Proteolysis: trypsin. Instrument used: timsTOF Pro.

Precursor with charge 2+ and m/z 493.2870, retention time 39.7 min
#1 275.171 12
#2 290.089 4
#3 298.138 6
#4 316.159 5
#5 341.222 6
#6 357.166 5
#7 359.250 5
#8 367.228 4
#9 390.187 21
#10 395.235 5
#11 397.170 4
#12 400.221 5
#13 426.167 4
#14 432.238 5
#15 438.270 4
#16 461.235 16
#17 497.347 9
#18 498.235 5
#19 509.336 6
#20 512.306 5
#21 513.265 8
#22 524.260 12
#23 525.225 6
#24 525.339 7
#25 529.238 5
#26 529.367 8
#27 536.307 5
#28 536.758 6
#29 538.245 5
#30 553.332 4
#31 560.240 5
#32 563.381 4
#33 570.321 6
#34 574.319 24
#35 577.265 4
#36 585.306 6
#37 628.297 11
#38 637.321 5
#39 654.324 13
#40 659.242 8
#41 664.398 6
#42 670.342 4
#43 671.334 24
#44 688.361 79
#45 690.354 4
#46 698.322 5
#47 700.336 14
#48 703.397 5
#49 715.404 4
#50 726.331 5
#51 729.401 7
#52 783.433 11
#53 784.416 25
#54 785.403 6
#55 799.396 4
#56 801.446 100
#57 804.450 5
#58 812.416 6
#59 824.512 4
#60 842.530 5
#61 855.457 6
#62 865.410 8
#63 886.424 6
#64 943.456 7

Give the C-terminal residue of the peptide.
The residue is lysine (K).

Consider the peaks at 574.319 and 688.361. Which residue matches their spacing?
The distance between the peaks is 114.042, which fits the residue mass of asparagine (N), 114.043.

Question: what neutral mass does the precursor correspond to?
From (m/z − 1.00728) × 2 we get 984.559 Da.

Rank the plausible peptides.
AIINLADGAK
Reliability: 0.99
Close rivals: -

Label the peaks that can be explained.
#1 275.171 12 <y3>
#2 290.089 4 <?>
#3 298.138 6 <?>
#4 316.159 5 <?>
#5 341.222 6 <?>
#6 357.166 5 <?>
#7 359.250 5 <?>
#8 367.228 4 <?>
#9 390.187 21 <?>
#10 395.235 5 <?>
#11 397.170 4 <?>
#12 400.221 5 <?>
#13 426.167 4 <?>
#14 432.238 5 <?>
#15 438.270 4 <?>
#16 461.235 16 <y5>
#17 497.347 9 <a5>
#18 498.235 5 <?>
#19 509.336 6 <?>
#20 512.306 5 <?>
#21 513.265 8 <?>
#22 524.260 12 <?>
#23 525.225 6 <?>
#24 525.339 7 <b5>
#25 529.238 5 <?>
#26 529.367 8 <?>
#27 536.307 5 <?>
#28 536.758 6 <?>
#29 538.245 5 <?>
#30 553.332 4 <?>
#31 560.240 5 <?>
#32 563.381 4 <?>
#33 570.321 6 <?>
#34 574.319 24 <y6>
#35 577.265 4 <?>
#36 585.306 6 <?>
#37 628.297 11 <?>
#38 637.321 5 <?>
#39 654.324 13 <?>
#40 659.242 8 <?>
#41 664.398 6 <?>
#42 670.342 4 <?>
#43 671.334 24 <y7-NH3>
#44 688.361 79 <y7>
#45 690.354 4 <?>
#46 698.322 5 <?>
#47 700.336 14 <?>
#48 703.397 5 <?>
#49 715.404 4 <?>
#50 726.331 5 <?>
#51 729.401 7 <?>
#52 783.433 11 <y8-H2O>
#53 784.416 25 <y8-NH3>
#54 785.403 6 <?>
#55 799.396 4 <?>
#56 801.446 100 <y8>
#57 804.450 5 <?>
#58 812.416 6 <?>
#59 824.512 4 <?>
#60 842.530 5 <?>
#61 855.457 6 <?>
#62 865.410 8 <?>
#63 886.424 6 <?>
#64 943.456 7 <?>

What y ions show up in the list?
y3, y5, y6, y7 and y8.

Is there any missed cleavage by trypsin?
Missed sites: 0.